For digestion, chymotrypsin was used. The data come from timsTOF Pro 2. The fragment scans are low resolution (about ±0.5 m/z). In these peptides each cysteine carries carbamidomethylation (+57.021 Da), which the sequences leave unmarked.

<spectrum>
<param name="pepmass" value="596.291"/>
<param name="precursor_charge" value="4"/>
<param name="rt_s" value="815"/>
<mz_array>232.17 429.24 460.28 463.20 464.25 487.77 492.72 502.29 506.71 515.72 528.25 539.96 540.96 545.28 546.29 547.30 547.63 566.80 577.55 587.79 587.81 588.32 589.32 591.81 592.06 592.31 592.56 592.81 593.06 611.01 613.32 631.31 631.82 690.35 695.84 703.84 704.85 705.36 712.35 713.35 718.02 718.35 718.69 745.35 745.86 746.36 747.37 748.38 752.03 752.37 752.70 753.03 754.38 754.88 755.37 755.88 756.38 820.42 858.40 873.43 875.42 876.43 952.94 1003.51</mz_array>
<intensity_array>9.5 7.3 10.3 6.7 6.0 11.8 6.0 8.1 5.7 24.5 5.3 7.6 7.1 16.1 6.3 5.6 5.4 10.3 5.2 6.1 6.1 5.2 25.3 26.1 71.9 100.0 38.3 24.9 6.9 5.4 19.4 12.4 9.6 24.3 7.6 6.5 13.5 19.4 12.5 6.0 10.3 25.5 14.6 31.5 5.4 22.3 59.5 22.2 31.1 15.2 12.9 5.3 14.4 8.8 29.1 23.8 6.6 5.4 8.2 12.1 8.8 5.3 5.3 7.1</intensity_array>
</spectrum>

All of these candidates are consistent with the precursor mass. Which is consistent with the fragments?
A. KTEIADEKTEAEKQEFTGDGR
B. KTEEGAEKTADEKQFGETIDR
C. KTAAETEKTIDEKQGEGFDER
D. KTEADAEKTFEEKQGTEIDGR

The answer is D. Matched b and y ion counts: 5 for A, 16 for B, 4 for C and 21 for D.

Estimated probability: 0.99
Marked peaks: y_2 at 232.17, y_4 at 460.28, b_9^2+ at 487.77, y_9^2+ at 502.29, b_5-NH3 at 528.25, b_5 at 545.28, b_5 isotope at 546.29, y_10^2+ at 566.80, a_6 at 588.32, y_5 at 589.32, prec-H2O^4+ at 592.06, y_16^3+ at 613.32, y_11^2+ at 631.31, y_6 at 690.35, y_12-H2O^2+ at 695.84, y_12^2+ at 704.85, y_19^3+ at 718.69, b_7 at 745.35, y_7 at 747.37, y_7 isotope at 748.38, y_20^3+ at 752.03, b_13^2+ at 754.38, y_13^2+ at 755.37, y_8-NH3 at 858.40, b_8 at 873.43, y_8 at 875.42, y_8 isotope at 876.43, b_17-H2O^2+ at 952.94, y_9 at 1003.51